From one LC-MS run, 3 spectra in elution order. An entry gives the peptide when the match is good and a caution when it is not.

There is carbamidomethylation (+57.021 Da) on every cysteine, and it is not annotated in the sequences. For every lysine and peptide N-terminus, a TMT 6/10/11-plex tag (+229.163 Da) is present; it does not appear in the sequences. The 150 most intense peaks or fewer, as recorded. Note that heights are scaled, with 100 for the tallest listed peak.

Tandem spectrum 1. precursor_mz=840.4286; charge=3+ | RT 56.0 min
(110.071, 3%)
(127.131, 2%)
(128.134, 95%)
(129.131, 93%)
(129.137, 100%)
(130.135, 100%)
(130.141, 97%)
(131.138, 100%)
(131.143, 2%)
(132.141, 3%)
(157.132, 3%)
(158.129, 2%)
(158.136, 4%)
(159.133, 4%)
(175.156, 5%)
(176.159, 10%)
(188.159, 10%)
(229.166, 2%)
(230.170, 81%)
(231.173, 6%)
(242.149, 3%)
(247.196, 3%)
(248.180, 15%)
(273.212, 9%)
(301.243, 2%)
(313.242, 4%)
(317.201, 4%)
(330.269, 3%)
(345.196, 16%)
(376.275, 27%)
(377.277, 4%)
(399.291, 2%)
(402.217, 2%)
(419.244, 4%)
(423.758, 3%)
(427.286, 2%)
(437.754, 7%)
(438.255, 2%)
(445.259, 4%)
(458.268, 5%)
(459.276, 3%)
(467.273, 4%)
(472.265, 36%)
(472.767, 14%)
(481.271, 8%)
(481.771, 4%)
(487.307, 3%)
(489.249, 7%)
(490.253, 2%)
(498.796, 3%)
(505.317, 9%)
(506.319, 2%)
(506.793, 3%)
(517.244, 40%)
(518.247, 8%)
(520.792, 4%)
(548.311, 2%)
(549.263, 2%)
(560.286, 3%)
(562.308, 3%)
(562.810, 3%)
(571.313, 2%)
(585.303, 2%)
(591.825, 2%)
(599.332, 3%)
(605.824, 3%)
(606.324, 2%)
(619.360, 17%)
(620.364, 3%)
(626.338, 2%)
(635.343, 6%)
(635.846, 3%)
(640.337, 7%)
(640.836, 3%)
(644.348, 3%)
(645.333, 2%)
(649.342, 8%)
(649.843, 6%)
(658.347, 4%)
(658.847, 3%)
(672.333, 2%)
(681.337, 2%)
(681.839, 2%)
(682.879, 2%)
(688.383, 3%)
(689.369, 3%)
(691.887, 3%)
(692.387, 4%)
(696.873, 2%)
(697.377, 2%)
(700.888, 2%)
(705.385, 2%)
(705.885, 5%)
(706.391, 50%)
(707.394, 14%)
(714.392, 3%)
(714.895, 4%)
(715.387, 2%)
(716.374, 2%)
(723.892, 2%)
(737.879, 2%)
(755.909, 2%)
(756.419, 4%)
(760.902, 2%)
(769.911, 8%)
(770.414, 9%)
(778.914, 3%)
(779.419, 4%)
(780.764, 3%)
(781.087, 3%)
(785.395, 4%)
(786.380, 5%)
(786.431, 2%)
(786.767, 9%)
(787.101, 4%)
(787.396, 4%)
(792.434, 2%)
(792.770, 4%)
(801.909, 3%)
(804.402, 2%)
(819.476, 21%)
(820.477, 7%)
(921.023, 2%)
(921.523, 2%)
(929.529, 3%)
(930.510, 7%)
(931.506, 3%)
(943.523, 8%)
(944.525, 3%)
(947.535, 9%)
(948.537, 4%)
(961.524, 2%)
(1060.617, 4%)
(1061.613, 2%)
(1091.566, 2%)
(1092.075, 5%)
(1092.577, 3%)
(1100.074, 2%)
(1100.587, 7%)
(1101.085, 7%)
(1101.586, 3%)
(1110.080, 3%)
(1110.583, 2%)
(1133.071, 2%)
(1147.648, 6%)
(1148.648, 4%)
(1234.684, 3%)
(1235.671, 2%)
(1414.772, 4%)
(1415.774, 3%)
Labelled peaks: y1 at 376.275; y2 at 505.317; y3 at 619.360; y4 at 706.391; y5 at 819.476; y6 at 947.535; y7 at 1060.617; y8 at 1147.648; y9 at 1234.684; b1 at 345.196; b2 at 402.217; b3 at 517.244; b4(2+) at 437.754; y2-H2O at 487.307; y4-H2O at 688.383; y4-NH3 at 689.369; y6-H2O at 929.529; y6-NH3 at 930.510; y11-CH4SO at 1414.772; b5-H3PO4 at 943.523; b5-H3PO4(2+) at 472.265; b6-H3PO4(2+) at 520.792; b9-H3PO4(2+) at 681.337; b10-H3PO4(2+) at 737.879; b11-H3PO4(2+) at 801.909; a1 at 317.201; a3 at 489.249; internal-LQ at 242.149; tag ion at 230.170; reporter at 127.131; reporter at 128.134; reporter at 129.131; reporter at 129.137; reporter at 130.135; reporter at 130.141; reporter at 131.138; reporter at 131.143; reporter 13C at 132.141; tag ion 13C at 231.173; y1 13C at 377.277; b4(2+) 13C at 438.255; b5-H3PO4(2+) 13C at 472.767; a3 13C at 490.253; y2 13C at 506.319; b3 13C at 518.247; y3 13C at 620.364; b9-H3PO4(2+) 13C at 681.839; y4 13C at 707.394; y5 13C at 820.477; y6-NH3 13C at 931.506; b5-H3PO4 13C at 944.525; y6 13C at 948.537; y7 13C at 1061.613; y8 13C at 1148.648; y11-CH4SO 13C at 1415.774
Sequences that fit:
* DGDKS(ph)PM(ox)SSLQISNEK, 98%
Theoretical neutral mass: 2518.2595 Da | Protein: Death domain-associated protein 6 (DAXX, Q9UER7) | Residues: 491-506 | Order not shown by the fragments: S5-M7

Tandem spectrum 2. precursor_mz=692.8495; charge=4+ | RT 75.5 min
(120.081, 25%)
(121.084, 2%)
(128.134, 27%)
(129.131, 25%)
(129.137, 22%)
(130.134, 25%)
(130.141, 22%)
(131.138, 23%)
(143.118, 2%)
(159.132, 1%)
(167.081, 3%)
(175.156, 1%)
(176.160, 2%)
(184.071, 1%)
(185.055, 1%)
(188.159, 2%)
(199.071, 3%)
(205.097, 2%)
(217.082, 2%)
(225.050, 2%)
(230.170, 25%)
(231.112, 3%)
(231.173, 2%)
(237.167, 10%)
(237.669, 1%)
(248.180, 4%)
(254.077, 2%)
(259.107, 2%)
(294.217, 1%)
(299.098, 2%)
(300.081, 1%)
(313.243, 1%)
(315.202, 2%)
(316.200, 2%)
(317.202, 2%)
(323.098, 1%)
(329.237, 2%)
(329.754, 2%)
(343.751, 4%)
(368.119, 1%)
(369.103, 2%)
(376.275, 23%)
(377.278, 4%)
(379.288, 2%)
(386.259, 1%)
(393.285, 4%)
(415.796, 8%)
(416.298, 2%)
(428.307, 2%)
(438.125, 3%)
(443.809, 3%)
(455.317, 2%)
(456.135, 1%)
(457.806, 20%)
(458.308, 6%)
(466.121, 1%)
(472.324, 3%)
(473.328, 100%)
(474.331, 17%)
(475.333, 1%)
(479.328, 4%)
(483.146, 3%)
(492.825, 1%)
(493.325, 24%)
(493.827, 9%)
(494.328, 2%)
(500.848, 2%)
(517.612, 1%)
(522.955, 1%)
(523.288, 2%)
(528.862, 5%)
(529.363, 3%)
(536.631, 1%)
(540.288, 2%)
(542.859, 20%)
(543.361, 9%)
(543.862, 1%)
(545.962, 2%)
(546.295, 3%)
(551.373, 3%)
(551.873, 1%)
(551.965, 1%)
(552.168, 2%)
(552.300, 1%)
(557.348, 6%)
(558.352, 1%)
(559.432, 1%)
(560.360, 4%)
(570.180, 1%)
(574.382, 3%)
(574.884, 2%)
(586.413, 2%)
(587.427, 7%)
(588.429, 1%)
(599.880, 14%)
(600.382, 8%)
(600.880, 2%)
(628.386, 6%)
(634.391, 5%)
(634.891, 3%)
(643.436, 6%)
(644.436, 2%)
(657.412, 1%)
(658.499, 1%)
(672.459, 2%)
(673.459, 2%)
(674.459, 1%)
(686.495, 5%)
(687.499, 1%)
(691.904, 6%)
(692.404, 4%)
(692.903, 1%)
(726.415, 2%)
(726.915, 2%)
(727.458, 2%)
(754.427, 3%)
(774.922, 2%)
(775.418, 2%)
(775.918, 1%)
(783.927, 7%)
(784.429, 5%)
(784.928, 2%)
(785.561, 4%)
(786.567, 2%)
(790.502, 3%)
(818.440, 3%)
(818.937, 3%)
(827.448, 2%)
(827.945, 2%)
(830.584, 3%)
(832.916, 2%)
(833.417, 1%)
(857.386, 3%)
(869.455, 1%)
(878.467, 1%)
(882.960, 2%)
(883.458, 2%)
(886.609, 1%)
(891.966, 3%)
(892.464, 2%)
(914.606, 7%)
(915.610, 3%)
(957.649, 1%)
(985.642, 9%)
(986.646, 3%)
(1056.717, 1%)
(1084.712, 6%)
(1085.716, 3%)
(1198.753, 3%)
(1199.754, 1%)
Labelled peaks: y1 at 376.275; y2 at 473.328; y2(2+) at 237.167; y3 at 586.413; y4 at 643.436; y5 at 790.502; b1 at 587.427; b1(2+) at 294.217; b2 at 686.495; b2(2+) at 343.751; b3 at 785.561; b3(2+) at 393.285; b4 at 914.606; b4(2+) at 457.806; b5 at 985.642; b5(2+) at 493.325; b6 at 1084.712; b6(2+) at 542.859; b7 at 1198.753; b7(2+) at 599.880; y2-H2O at 455.317; b8-H3PO4(2+) at 634.391; b11-H3PO4(2+) at 832.916; a1 at 559.432; a2 at 658.499; a4 at 886.609; a5 at 957.649; a6 at 1056.717; internal-SE-H2O at 199.071; internal-FG at 205.097; internal-SE at 217.082; immonium F at 120.081; tag ion at 230.170; reporter at 128.134; reporter at 129.131; reporter at 129.137; reporter at 130.134; reporter at 130.141; reporter at 131.138; immonium F 13C at 121.084; tag ion 13C at 231.173; y2(2+) 13C at 237.669; y1 13C at 377.278; b4(2+) 13C at 458.308; y2 13C at 474.331; y2 13C2 at 475.333; b5(2+) 13C at 493.827; b5(2+) 13C2 at 494.328; b6(2+) 13C at 543.361; b6(2+) 13C2 at 543.862; b1 13C at 588.429; b7(2+) 13C at 600.382; b7(2+) 13C2 at 600.880; b8-H3PO4(2+) 13C at 634.891; y4 13C at 644.436; b2 13C at 687.499; b3 13C at 786.567; b11-H3PO4(2+) 13C at 833.417; b4 13C at 915.610; b5 13C at 986.646; b6 13C at 1085.716; b7 13C at 1199.754
Sequences that fit:
* KVVEAVNS(ph)DS(ph)DSEFGIPK, 80%
* KVVEAVNS(ph)DSDS(ph)EFGIPK, 15%
The doubt is over which residue is modified.
Protein: DNA topoisomerase 2-beta (TOP2B, Q02880) | Residues: 1515-1532

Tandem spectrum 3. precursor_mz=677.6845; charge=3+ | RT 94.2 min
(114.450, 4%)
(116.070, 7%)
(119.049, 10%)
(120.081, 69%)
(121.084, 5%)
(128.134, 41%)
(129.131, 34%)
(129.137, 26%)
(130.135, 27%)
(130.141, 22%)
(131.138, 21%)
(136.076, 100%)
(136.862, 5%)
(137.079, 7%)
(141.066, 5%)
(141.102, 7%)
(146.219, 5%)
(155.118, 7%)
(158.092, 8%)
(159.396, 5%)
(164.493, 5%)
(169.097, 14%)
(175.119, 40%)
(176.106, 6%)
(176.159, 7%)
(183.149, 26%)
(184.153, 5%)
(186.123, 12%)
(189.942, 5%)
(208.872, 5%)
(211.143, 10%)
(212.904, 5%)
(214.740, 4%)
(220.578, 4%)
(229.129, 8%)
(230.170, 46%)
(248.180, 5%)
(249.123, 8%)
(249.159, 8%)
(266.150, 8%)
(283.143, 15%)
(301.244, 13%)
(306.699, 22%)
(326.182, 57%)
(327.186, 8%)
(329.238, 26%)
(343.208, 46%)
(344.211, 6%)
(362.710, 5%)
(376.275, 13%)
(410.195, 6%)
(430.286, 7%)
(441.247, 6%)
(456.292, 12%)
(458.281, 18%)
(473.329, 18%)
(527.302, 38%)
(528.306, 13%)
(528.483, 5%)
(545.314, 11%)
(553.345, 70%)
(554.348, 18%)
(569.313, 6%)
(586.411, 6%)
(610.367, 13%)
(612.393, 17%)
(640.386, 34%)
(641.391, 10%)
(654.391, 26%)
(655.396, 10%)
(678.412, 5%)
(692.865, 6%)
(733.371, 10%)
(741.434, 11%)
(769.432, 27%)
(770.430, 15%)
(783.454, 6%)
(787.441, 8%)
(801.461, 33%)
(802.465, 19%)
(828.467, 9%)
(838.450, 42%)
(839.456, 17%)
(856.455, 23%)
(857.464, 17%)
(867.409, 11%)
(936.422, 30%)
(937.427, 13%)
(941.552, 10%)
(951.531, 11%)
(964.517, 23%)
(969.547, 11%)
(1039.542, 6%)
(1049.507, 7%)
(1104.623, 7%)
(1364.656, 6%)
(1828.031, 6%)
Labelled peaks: y1 at 175.119; y3 at 343.208; y4 at 456.292; y5 at 553.345; y6 at 654.391; y7 at 801.461; y8 at 964.517; b1 at 329.238; b2 at 458.281; b5 at 867.409; y1-NH3 at 158.092; y2-NH3 at 229.129; y3-NH3 at 326.182; y7-H2O at 783.454; b3-H3PO4 at 527.302; b4-H3PO4 at 640.386; b5-H3PO4 at 769.432; b6-H3PO4 at 856.455; b6-H2O at 936.422; b7-H3PO4 at 969.547; b7-H2O at 1049.507; a1 at 301.244; a2 at 430.286; internal-PA-CO at 141.102; internal-PA at 169.097; internal-PI-CO at 183.149; internal-PI at 211.143; internal-FT at 249.123; immonium F at 120.081; immonium Y at 136.076; tag ion at 230.170; reporter at 128.134; reporter at 129.131; reporter at 129.137; reporter at 130.135; reporter at 130.141; reporter at 131.138; immonium F 13C at 121.084; immonium Y 13C at 137.079; internal-PI-CO 13C at 184.153; y3-NH3 13C at 327.186; y3 13C at 344.211; b3-H3PO4 13C at 528.306; y5 13C at 554.348; b4-H3PO4 13C at 641.391; y6 13C at 655.396; b5-H3PO4 13C at 770.430; y7 13C at 802.465; b6-H3PO4 13C at 857.464; b6-H2O 13C at 937.427
Sequences that fit:
* VES(ph)LESLYFTPIPAR, 98%
Theoretical neutral mass: 2030.0328 Da | Protein: Nuclear mitotic apparatus protein 1 (NUMA1, Q14980) | Residues: 1767-1781 | Order not shown by the fragments: S3-E5, S6-L7, P13-A14

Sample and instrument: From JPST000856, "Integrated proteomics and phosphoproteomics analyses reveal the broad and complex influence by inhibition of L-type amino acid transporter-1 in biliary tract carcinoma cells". Sampled organism(s): Homo sapiens. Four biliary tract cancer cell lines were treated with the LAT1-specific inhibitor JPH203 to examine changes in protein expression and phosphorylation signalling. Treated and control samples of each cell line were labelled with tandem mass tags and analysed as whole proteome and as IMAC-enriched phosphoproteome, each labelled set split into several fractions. Experimental condition: strain: KKU-213; material: biliary tract cancer cells; extract: IMAC phosphopeptide enrichment. Peptides were generated by digestion with trypsin. Instrument for these spectra: Q Exactive.